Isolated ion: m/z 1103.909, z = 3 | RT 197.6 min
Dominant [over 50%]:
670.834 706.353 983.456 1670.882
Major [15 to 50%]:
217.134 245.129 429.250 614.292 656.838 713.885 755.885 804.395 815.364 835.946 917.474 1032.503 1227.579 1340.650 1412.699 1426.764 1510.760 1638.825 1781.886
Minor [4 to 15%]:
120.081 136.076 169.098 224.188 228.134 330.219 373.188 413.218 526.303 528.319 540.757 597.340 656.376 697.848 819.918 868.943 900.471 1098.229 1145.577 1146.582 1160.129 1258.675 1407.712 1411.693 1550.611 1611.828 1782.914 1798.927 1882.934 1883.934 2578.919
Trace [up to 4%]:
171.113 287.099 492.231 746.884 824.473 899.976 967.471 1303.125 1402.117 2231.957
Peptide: RTGGAEDGAPAPFIAVQPFPALLDLPMGSDAVK via the M+1 peak
Match probability: 90%
Modified residues: none; Calculated mass: 3307.6911 Da; From protein: RCC1 domain-containing protein 1 (RCCD1, A6NED2); Species: Homo sapiens; Measured neutral mass: 3308.705 Da (M+1 peak)
Fragment matches: 120.081: imm. F; 169.098: internal AP; 171.113: internal AV; 217.134: internal PF-CO; 228.134: internal VQ; 245.129: internal PF; 373.188: internal QPF; 413.218: internal PAPF; 429.250: internal APFI; 492.231: b11^2; 526.303: internal PAPFI; 528.319: internal PFIAV; 540.757: b12^2; 597.340: internal PAPFIA; 614.292: b13^2; 656.376: internal PFIAVQ; 656.838: y13-NH3^2; 670.834: b14^2; 706.353: b15^2; 713.885: y14^2; 746.884: b16-H2O^2; 755.885: b16^2; 804.395: y8; 815.364: b9; 819.918: b17^2; 835.946: y16^2; 899.976: y17^2; 900.471: y17^2 M+1; 917.474: y9; 983.456: b11; 1032.503: y10; 1145.577: y11; 1146.582: y11 M+1; 1227.579: b13; 1258.675: y12; 1340.650: b14; 1411.693: b15; 1412.699: b15 M+1; 1426.764: y14; 1510.760: b16; 1638.825: b17; 1670.882: y16; 1798.927: y17; 1882.934: b19; 1883.934: b19 M+1

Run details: The sample under study is from Homo sapiens. Conditions of this sample: material: cells; strain: 143B.TK- and its rho0 derivative (mixed); method: SILAC labelling, Q Exactive; silac mix: rho0 cells versus parental 143B.TK- cells. The sample was digested using trypsin. Note that fragmentation was by HCD.